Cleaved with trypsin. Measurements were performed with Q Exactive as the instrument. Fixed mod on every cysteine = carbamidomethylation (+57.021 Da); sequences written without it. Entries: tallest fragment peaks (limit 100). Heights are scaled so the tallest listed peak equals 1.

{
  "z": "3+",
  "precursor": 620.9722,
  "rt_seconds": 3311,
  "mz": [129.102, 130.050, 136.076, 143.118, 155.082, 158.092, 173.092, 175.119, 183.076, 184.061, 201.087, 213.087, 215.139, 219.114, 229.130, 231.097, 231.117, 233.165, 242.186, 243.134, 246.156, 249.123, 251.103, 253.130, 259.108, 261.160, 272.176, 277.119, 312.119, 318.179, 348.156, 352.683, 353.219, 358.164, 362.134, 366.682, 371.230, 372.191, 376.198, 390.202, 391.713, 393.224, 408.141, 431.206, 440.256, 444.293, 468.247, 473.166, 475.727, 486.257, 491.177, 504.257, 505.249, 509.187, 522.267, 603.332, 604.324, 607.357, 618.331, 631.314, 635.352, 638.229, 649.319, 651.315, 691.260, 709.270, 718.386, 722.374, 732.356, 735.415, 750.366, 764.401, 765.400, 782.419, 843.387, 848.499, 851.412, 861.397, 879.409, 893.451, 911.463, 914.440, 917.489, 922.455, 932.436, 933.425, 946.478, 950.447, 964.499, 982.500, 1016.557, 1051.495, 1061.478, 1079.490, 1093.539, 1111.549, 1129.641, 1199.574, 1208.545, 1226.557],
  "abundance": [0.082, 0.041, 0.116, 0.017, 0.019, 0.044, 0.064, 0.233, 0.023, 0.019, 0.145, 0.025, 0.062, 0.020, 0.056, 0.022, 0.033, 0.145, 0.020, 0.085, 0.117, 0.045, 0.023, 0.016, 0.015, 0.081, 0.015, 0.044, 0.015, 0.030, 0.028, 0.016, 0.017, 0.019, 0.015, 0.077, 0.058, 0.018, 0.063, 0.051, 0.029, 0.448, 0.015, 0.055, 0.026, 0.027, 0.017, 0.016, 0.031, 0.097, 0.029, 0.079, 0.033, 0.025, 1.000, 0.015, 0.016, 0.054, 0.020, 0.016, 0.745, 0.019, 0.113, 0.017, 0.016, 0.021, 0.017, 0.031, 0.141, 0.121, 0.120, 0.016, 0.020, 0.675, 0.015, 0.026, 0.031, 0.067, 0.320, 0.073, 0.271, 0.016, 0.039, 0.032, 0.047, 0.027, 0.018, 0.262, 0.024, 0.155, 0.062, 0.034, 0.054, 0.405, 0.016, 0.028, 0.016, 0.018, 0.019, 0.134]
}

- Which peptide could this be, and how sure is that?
  1. KLEDYTEAEFLEFAR | 0.99

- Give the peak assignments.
  175.119: y1; 246.156: y2; 393.224: y3; 522.267: y4; 635.352: y5; 318.179: y5^2; 782.419: y6; 391.713: y6^2; 911.463: y7; 982.500: y8; 1111.549: y9; 242.186: b2; 371.230: b3; 486.257: b4; 649.319: b5; 750.366: b6; 879.409: b7; 950.447: b8; 475.727: b8^2; 1079.490: b9; 1226.557: b10; 158.092: y1-NH3; 229.130: y2-NH3; 376.198: y3-NH3; 504.257: y4-H2O; 618.331: y5-NH3; 765.400: y6-NH3; 893.451: y7-H2O; 1093.539: y9-H2O; 353.219: b3-H2O; 468.247: b4-H2O; 631.314: b5-H2O; 732.356: b6-H2O; 366.682: b6-H2O^2; 861.397: b7-H2O; 431.206: b7-H2O^2; 932.436: b8-H2O; 933.425: b8-NH3; 1061.478: b9-H2O; 1208.545: b10-H2O; 722.374: a6; 851.412: a7; 922.455: a8; 1051.495: a9; 173.092: int(EA-CO); 183.076: int(EA-H2O); 201.087: int(EA); 213.087: int(TE-H2O); 215.139: int(LE-CO); 219.114: int(FA); 231.097: int(TE); 233.165: int(FL-CO); 243.134: int(LE); 249.123: int(EF-CO); 259.108: int(EF-H2O); 261.160: int(FL); 277.119: int(EF); 348.156: int(AEF); 358.164: int(LED); 372.191: int(EFL-H2O); 390.202: int(EFL); 408.141: int(EDY); 509.187: int(EDYT); 136.076: immonium Y

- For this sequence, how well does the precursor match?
  Calculated m/z: 620.9720; error: +0.3 ppm.

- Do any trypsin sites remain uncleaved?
  The peptide has 1, after K1.

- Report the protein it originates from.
  Bacteriocin immunity protein (GPY51_15730, A0A6L9JN65), residues 6 to 20.

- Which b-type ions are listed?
  b2, b3, b4, b5, b6, b7, b8, b9 and b10.